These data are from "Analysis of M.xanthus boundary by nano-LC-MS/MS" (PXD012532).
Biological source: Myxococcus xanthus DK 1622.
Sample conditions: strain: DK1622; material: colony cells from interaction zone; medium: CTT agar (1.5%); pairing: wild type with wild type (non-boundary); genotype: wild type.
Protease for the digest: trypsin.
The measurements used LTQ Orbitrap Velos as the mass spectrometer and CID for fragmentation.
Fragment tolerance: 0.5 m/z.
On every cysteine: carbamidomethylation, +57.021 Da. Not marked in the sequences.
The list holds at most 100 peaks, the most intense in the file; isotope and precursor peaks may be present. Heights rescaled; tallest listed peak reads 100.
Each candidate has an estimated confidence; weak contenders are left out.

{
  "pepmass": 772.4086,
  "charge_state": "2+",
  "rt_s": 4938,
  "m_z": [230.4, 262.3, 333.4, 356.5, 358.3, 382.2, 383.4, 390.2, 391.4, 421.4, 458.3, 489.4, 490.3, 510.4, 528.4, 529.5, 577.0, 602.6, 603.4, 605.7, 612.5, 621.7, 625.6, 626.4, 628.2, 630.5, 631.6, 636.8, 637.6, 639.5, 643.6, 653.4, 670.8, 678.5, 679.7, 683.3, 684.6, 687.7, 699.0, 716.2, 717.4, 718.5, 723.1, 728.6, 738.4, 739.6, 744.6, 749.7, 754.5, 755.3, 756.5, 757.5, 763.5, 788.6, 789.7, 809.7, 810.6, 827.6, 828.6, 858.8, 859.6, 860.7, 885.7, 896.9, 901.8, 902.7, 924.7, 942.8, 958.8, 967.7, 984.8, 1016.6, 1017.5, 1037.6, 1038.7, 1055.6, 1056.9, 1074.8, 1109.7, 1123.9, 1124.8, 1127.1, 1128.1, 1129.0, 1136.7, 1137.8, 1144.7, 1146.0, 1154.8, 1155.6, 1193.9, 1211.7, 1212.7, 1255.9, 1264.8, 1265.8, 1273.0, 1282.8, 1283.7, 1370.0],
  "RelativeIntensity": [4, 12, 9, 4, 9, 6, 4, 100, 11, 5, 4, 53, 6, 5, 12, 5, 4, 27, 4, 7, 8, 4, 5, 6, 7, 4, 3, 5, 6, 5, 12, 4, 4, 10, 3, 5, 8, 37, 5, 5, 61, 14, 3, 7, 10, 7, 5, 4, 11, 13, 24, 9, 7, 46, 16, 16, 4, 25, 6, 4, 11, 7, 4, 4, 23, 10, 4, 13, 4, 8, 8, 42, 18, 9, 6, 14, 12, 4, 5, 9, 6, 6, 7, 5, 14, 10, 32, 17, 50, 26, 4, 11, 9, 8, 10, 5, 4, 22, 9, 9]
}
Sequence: GITQQDLADLVGASR
How sure: 99%
Not ruled out: none found
Modified residues: none; Precursor error: +1.6 ppm; Observed mass: 1542.803 Da
Interpreted peaks: 262.3 is y2+, 333.4 is y3+, 390.2 is y4+, 489.4 is y5+, 602.6 is y6+, 717.4 is y7+, 788.6 is y8+, 901.8 is y9+, 1016.6 is y10+, 1144.7 is y11+, 687.7 is y13++, 528.4 is b5+, 643.6 is b6+, 756.5 is b7+, 827.6 is b8+, 942.8 is b9+, 1055.6 is b10+, 1154.8 is b11+, 1211.7 is b12+, 1282.8 is b13+, 1370.0 is b14+, 382.2 is b4-H2O+, 383.4 is b4-NH3+, 510.4 is b5-H2O+, 626.4 is b6-NH3+, 738.4 is b7-H2O+, 809.7 is b8-H2O+, 924.7 is b9-H2O+, 1037.6 is b10-H2O+, 1136.7 is b11-H2O+, 1193.9 is b12-H2O+, 1264.8 is b13-H2O+, 391.4 is y4+ isotope, 490.3 is y5+ isotope, 529.5 is b5+ isotope, 603.4 is y6+ isotope, 718.5 is y7+ isotope, 757.5 is b7+ isotope, 789.7 is y8+ isotope, 828.6 is b8+ isotope, 902.7 is y9+ isotope, 1017.5 is y10+ isotope, 1155.6 is b11+ isotope, 1212.7 is b12+ isotope, 1283.7 is b13+ isotope